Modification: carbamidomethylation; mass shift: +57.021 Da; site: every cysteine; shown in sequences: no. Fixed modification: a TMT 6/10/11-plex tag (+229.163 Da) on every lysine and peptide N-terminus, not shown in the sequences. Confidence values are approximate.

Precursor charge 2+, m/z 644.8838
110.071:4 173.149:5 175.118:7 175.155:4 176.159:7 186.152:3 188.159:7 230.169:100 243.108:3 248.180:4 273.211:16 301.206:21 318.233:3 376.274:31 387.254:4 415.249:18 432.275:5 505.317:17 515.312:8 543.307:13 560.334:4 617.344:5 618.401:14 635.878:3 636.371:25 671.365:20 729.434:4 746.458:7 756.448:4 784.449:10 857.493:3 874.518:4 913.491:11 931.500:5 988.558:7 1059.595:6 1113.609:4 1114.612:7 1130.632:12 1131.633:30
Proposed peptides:
#1 ANQQLEK	fairly confident, 95%
Mods: only the fixed ones
Chemical formula: C50[13C]8H99N13[15N]2O17
Calculated mass: 1287.7552 Da
Matched intensity: 73%
Bond coverage: 6 of 6
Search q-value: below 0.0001
Peak labels: 230.169 tag ion, 243.108 int NQ, 273.211 a(1), 301.206 b(1), 376.274 y(1), 387.254 a(2), 415.249 b(2), 505.317 y(2), 515.312 a(3), 543.307 b(3), 618.401 y(3), 635.878 precursor-H2O²⁺, 636.371 precursor-NH3²⁺, 671.365 b(4), 729.434 y(4)-NH3, 746.458 y(4), 784.449 b(5), 857.493 y(5)-NH3, 874.518 y(5), 913.491 b(6), 988.558 y(6)

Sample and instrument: The origin of the sample is Mus musculus. Sample details: material: CD4+ T cell blasts; extract: streptavidin affinity purification; mixed: p110δ-AviTag vs control pull-down, unstimulated vs TCR-stimulated. Digestion: trypsin. Acquisition: HCD on Q Exactive Plus.